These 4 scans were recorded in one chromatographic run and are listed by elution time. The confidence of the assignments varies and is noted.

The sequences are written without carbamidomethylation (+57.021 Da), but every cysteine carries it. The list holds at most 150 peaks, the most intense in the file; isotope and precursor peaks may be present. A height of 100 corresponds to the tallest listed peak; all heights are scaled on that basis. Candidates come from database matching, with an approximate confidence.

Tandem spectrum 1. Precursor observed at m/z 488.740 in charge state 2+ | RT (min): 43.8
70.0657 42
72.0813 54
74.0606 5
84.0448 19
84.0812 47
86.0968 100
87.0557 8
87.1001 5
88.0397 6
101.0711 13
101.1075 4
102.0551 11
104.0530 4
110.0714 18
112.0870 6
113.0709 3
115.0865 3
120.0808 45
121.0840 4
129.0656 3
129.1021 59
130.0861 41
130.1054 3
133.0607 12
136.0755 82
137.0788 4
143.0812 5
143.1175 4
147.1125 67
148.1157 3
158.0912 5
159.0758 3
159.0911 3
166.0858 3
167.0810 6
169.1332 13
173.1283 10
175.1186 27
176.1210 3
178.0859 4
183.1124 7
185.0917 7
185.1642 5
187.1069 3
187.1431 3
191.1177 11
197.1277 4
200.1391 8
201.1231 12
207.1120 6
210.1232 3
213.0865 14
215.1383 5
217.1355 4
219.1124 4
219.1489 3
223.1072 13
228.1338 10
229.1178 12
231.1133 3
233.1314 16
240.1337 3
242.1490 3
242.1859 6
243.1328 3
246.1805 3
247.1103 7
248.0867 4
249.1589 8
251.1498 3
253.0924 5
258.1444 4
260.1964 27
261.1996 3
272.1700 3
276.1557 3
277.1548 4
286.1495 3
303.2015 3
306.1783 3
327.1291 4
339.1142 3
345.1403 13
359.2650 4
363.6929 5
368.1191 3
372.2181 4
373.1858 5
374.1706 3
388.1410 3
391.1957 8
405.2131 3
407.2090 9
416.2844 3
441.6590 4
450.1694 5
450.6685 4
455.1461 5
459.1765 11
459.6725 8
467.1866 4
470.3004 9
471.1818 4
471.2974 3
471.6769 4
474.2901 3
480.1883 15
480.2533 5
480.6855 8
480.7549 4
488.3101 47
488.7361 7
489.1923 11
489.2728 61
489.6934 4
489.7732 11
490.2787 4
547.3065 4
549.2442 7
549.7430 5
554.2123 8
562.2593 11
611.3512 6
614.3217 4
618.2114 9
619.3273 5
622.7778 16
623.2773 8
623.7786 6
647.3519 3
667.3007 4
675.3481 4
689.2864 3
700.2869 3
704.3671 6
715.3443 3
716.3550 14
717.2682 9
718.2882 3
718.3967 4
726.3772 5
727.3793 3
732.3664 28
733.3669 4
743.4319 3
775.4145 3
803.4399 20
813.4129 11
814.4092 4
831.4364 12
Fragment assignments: none made
Ranked matches: no confident match
Observed mass: 975.465 Da

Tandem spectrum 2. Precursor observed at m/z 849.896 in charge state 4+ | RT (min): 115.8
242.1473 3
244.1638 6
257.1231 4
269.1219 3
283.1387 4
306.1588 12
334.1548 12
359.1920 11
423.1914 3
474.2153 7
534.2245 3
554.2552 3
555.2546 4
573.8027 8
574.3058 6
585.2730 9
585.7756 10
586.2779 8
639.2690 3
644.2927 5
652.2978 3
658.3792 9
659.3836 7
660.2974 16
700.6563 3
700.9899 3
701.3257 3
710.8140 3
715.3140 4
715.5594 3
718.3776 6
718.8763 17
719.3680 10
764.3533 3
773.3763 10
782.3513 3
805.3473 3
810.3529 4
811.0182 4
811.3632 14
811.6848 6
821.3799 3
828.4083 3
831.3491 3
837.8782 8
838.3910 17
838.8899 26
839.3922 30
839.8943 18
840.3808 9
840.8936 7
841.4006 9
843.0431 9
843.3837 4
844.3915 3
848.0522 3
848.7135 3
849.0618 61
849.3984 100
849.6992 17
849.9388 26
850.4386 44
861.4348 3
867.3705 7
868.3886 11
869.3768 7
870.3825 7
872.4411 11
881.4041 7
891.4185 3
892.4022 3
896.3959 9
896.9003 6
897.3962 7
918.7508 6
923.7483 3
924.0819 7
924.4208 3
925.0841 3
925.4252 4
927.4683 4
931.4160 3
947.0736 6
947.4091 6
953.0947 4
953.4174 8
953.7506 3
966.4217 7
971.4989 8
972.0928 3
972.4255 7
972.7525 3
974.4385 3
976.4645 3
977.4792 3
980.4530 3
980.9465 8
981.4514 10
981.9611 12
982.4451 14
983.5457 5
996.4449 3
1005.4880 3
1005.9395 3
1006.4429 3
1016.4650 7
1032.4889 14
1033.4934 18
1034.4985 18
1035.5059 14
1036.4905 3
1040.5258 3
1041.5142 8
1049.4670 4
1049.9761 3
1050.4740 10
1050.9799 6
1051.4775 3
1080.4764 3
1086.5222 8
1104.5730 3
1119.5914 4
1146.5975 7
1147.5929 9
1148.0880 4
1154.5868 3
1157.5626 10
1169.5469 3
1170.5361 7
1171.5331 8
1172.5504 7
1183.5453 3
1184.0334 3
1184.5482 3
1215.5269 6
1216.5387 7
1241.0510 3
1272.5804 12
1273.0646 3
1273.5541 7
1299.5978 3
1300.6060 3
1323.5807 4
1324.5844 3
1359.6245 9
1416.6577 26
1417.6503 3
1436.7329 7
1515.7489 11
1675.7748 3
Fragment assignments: none made
Ranked matches: no reliable match
Observed mass: 3395.555 Da

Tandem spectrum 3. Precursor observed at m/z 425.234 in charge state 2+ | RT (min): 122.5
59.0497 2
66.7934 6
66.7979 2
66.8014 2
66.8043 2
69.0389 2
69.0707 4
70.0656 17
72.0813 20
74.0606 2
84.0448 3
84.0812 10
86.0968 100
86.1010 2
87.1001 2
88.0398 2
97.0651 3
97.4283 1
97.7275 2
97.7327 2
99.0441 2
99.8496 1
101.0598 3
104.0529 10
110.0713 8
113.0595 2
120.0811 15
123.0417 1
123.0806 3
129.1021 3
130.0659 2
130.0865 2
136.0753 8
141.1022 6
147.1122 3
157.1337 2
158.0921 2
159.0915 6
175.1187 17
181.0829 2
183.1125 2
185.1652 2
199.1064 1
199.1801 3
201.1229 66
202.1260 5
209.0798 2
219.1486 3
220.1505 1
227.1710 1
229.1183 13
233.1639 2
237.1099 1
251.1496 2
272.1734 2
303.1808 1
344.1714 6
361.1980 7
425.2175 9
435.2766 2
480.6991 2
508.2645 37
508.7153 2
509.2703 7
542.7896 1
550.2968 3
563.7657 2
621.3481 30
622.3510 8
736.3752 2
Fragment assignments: none made
Ranked matches: no confident match
Observed mass: 848.453 Da

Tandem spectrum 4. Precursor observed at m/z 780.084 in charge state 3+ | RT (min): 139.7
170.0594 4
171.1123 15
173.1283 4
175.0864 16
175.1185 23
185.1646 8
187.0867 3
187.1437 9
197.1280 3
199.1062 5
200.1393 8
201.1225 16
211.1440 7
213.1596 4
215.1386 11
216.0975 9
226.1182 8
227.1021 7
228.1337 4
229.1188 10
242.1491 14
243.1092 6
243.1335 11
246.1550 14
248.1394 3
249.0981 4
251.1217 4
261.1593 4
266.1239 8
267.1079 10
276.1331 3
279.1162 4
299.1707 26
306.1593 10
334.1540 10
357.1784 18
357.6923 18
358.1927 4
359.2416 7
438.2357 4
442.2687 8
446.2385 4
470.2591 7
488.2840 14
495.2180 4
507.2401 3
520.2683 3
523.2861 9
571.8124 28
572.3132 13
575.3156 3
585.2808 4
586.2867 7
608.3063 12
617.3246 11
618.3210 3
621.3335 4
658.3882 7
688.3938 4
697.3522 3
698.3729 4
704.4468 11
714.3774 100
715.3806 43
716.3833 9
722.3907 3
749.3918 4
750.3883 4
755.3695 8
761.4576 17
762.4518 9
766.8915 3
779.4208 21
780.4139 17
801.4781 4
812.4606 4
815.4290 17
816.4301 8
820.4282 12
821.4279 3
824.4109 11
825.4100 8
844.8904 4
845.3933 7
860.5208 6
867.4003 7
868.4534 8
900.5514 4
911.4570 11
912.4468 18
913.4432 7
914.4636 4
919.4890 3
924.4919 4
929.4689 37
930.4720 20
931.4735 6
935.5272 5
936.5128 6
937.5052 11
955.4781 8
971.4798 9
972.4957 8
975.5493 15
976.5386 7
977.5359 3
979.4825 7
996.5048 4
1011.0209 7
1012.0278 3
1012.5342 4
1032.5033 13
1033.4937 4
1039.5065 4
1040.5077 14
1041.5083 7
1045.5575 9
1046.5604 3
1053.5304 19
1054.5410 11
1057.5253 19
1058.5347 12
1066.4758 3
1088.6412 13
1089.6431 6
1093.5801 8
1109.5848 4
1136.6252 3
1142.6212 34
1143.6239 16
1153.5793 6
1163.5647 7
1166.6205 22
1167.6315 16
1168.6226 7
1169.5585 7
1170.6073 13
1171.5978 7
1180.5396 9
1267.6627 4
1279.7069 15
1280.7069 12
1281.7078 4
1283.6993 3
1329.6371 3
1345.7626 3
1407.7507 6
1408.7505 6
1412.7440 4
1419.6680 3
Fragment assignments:
175.1185: y1
704.4468: y6
1045.5575: y9
523.2861: y9^2+
1142.6212: y10
571.8124: y10^2+
820.4282: y14^2+
201.1225: b2
586.2867: b6
955.4781: b9
868.4534: y15-NH3^2+
173.1283: a2
572.3132: y10^2+ isotope
1046.5604: y9 isotope
1143.6239: y10 isotope
Ranked matches:
  ISGQEAIQQLQPPEDGLFLVR: 0.65
Observed mass: 2337.230 Da

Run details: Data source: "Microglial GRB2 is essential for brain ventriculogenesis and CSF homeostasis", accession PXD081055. Biological source: Mus musculus. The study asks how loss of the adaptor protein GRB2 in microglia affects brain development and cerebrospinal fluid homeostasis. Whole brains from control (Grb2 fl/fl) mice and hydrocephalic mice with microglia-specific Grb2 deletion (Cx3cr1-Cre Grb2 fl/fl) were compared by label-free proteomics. Sample details: material: whole brain; genotype: wild type (Grb2 fl/fl control). Digested with trypsin. Note that the data were acquired on Q Exactive Plus with HCD fragmentation.